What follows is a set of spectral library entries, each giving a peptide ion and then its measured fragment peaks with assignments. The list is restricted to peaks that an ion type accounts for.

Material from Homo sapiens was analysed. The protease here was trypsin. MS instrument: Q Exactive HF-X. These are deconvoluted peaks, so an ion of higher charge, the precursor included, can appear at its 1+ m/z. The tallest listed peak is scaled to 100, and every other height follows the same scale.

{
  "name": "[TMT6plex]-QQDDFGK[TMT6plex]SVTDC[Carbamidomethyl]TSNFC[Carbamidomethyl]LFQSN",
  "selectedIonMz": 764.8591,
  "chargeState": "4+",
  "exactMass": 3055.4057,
  "mz_values": [101.071,120.081,133.043,133.061,203.067,220.093,230.171,330.140,358.229,486.288,716.342,1277.691,1364.724,1463.792,1564.837,1679.867,1839.897],
  "intensity_values": [20,100,21,68,25,35,70,11,10,10,40,39,26,34,14,61,18],
  "ann": ["immonium Q","immonium F","immonium C(cam)","y1","y2-NH3","y2","whole tag","y3-H2O","b1","b2","b4","b7","b8","b9","b10","b11","b12"]
}
Assignment confidence: 0.99